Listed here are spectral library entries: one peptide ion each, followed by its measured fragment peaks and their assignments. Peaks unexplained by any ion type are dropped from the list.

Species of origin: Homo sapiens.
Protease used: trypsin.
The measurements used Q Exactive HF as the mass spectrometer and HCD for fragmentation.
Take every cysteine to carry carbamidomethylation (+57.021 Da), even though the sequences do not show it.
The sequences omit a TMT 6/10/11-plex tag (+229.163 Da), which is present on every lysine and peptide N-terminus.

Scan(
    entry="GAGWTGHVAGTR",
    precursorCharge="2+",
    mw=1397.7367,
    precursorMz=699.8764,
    peak_mz=[1112.5588,1041.5222,995.5249,896.4573,868.4623,798.4225,759.3986,702.3775,697.3733,601.3295,573.3352,503.2937,448.7325,415.2505,404.2254,358.2287,333.1881,330.2339,296.1353,294.1559,287.1916,259.1969,237.1348,230.1703,209.1397,195.0878,175.1190,167.0928,158.0925,110.0716],
    height=[10,17,8,21,24,13,95,23,16,20,24,9,54,23,14,17,8,24,11,11,27,13,9,41,8,11,34,10,11,100],
    ion=["y11","y10","b8","b7","a7","y8","b6","b5","y7","b4","a4","y5","b7²⁺","b3","y4","b2","y3","a2","internal TGH","internal GHV","b1","a1","internal HV","tag ion","internal HV-CO","internal GH","y1","internal GH-CO","y1-NH3","imm(H)"]
)
Certainty: high

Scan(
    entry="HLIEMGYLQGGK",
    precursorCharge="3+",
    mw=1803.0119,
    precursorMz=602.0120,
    peak_mz=[910.5020,853.4803,722.4398,618.3772,593.3976,490.3187,480.3132,433.2969,376.2757,367.2291,361.7234,297.2023,230.1701,136.0758,110.0716],
    height=[30,12,32,20,21,58,45,20,22,39,16,7,100,73,18],
    ion=["b6","b5","b4","y4","b3","y3","b2","y2","y1","b1","b4²⁺","b3²⁺","tag ion","imm(Y)","imm(H)"]
)
Certainty: high

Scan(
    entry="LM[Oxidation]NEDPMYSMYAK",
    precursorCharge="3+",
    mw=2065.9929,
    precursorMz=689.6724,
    peak_mz=[1076.4948,848.4026,784.4038,610.3760,447.3127,376.2757,343.2530,315.2590,230.1701,136.0758],
    height=[6,22,19,22,26,56,16,6,100,54],
    ion=["b7","b5","b5-CH4SO","y3","y2","y1","b1","a1","tag ion","imm(Y)"]
)
Certainty: high

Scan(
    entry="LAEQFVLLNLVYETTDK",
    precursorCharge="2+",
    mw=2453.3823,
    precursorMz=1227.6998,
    peak_mz=[1537.8724,1257.7405,1197.6556,1143.6979,1084.5736,1030.6135,985.5026,917.5298,889.5344,822.4402,818.4608,790.4651,693.3979,671.3927,643.3979,592.3513,543.3342,515.3388,491.3032,414.2917,386.2966,376.2758,343.2542,341.2187,329.1458,327.2031,315.2595,230.1703,228.1346,120.0811],
    height=[4,7,4,10,4,26,15,48,8,8,61,22,17,65,12,12,39,10,16,26,4,56,41,7,4,3,21,100,4,4],
    ion=["y11","b9","y8","b8","y7","b7","y6","b6","a6","y5","b5","a5","y4","b4","a4","y3","b3","a3","y2","b2","a2","y1","b1","internal LLN","internal AEQ","internal NLV","a1","tag ion","internal LN","imm(F)"]
)
Certainty: high

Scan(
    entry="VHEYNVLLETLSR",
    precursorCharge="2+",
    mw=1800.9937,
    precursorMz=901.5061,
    peak_mz=[1473.7692,1336.7111,1207.6683,1084.5997,1044.6052,971.5147,930.5620,872.4463,831.4934,758.4033,595.3403,486.2612,476.2829,466.2976,438.3026,329.2385,301.2436,267.1087,249.0983,245.1245,230.1704,175.1190,158.0926,136.0757,110.0716],
    height=[16,14,20,7,9,13,6,18,8,6,12,20,17,19,7,34,32,11,6,6,100,17,6,6,23],
    ion=["y12","y11","y10","b7","y9","b6","y8","b5","y7","b4","b3","b6²⁺","y4","b2","a2","b1","a1","internal HE","internal HE-H2O","y2-NH3","tag ion","y1","y1-NH3","imm(Y)","imm(H)"]
)
Certainty: high